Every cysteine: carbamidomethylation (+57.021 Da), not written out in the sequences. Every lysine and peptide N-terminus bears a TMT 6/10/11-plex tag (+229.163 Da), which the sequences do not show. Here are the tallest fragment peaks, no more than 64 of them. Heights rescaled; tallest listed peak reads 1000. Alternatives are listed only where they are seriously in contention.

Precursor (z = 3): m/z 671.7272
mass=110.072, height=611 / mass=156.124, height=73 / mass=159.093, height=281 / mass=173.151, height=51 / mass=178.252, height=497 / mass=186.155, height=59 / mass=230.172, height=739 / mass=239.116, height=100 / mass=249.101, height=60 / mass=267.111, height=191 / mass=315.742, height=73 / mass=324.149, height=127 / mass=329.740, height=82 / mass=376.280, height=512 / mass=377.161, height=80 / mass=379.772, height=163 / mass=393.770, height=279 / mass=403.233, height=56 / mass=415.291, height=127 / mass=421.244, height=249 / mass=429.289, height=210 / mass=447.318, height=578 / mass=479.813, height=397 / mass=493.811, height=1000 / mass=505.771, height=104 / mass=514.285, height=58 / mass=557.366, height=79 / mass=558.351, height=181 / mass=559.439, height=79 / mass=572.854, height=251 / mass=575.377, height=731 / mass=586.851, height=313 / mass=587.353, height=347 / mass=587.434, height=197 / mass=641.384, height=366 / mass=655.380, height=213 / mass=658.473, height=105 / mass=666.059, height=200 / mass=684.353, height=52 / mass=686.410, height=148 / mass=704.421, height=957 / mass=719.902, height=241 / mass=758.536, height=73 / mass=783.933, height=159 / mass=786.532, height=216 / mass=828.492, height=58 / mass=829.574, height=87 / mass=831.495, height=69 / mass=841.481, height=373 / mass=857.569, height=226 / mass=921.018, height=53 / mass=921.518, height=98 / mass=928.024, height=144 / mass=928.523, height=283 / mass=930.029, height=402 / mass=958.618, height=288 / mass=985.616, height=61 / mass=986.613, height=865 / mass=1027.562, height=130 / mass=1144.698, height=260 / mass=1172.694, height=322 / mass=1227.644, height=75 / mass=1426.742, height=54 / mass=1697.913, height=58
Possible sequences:
1. KAQAEWHEQAK - 0.99
Chemical formula: C82[13C]12H148N21[15N]3O24; Calculated monoisotopic mass: 2012.1412 Da; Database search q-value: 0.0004; Protein: Major membrane immunogen, membrane-anchored lipoprotein (Dhaf_1503, B8FP30); Residues: 231-241; Species: Desulfitobacterium hafniense; Precursor neutral mass: 2012.160 Da; Order taken from the database: none
Annotation:
376.28: y1
447.32: y2
575.38: y3
704.42: y4
841.48: y5
421.24: y5++
1027.56: y6
514.29: y6++
1227.64: y8
1426.74: y10
587.43: b1
658.47: b2
329.74: b2++
786.53: b3
393.77: b3++
857.57: b4
429.29: b4++
986.61: b5
493.81: b5++
1172.69: b6
586.85: b6++
655.38: b7++
719.90: b8++
783.93: b9++
557.37: y3-H2O
558.35: y3-NH3
686.41: y4-H2O
505.77: y6-NH3++
559.44: a1
758.54: a3
829.57: a4
958.62: a5
1144.70: a6
666.06: precursor-NH3+++
239.12: int. HE-CO
249.10: int. HE-H2O
267.11: int. HE
324.15: int. WH
110.07: imm(H)
159.09: imm(W)
230.17: cleaved tag
587.35: b6++ isotope

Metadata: Material from Desulfitobacterium hafniense DCB-2 was analysed. Conditions of this sample: strain: DCB-2; material: cells; extract: OFF-Gel peptide fraction; fraction: 09. The proteins were cleaved with trypsin. Spectra from Orbitrap Fusion Lumos, fragmentation method HCD.